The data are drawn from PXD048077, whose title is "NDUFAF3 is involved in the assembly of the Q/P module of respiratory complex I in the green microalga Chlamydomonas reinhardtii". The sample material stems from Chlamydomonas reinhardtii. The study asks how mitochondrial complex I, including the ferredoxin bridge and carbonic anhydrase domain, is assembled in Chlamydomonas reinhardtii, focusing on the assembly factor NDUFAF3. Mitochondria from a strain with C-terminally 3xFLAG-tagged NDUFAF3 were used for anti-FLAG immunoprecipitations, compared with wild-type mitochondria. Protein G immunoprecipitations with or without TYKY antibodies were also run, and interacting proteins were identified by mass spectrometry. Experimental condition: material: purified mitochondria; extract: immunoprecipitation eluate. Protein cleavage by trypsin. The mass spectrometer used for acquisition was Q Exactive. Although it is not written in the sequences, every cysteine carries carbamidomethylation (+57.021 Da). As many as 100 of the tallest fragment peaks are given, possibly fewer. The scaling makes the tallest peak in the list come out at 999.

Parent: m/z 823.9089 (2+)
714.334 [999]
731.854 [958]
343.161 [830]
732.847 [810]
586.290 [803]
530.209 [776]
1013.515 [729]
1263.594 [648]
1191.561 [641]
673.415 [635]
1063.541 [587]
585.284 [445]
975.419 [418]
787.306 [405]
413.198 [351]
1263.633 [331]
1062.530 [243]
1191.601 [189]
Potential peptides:
#1 AIEAAEEEMDAALKR: 0.90
Molecular formula: C68H115N19O26S
Taxon: Chlamydomonas reinhardtii
Observed mass: 1645.803 Da
Peak annotations: 1062.530 y9, 1191.561 y10 +E, 731.854 y13++ +EAA, 585.284 b6, 714.334 b7 +E